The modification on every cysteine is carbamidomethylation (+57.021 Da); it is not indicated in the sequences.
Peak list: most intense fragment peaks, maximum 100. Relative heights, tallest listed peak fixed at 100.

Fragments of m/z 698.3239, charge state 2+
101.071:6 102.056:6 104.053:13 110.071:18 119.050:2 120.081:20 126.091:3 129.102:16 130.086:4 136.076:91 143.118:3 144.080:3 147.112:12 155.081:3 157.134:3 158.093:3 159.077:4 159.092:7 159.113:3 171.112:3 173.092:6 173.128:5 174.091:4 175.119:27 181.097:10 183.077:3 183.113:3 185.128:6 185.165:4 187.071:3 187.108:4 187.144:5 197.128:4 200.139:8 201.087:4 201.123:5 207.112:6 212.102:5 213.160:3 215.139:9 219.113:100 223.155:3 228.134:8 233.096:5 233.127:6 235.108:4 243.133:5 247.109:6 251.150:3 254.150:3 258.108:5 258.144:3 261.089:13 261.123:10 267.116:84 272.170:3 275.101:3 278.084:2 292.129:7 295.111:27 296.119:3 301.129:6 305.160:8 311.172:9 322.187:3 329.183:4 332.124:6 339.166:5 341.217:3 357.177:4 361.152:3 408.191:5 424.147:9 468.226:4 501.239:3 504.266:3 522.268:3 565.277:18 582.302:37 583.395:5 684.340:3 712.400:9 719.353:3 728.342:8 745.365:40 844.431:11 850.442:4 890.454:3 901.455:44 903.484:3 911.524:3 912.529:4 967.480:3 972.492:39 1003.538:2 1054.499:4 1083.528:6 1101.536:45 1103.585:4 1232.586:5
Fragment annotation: 136.08 = imm. Y, 267.12 = a_2, 1101.54 = y_9, 901.46 = y_7, 745.37 = y_5, 972.49 = y_8, 582.30 = y_4, 175.12 = y_1, 295.11 = b_2, 120.08 = imm. F, 565.28 = y_4-NH3, 104.05 = imm. M, 261.09 = int(ME), 844.43 = y_6, 261.12 = int(YP), 305.16 = y_2-NH3, 728.34 = y_5-NH3, 228.13 = int(AGV), 173.09 = int(EA-CO), 102.06 = imm. E, 233.13 = int(YP-CO), 332.12 = int(MEA), 1083.53 = y_9-H2O, 233.10 = int(ME-CO), 408.19 = int(PYF), 258.11 = int(EAG), 1232.59 = y_10, 201.09 = int(EA), 357.18 = int(EAGV), 468.23 = y_3-NH3, 158.09 = y_1-NH3, 183.08 = int(EA-H2O), 322.19 = y_2
Peptide call: YMEAGVYPYFR
Est. probability: 99%
Mods: none
Formula: C67H90N14O17S
Mass error: +0.2 ppm
Observed mass: 1394.633 Da

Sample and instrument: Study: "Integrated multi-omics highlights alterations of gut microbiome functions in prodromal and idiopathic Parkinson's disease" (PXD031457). Sample details: organism: human gut metagenome; material: feces. The digest was prepared with trypsin. The spectra were recorded on Q Exactive HF.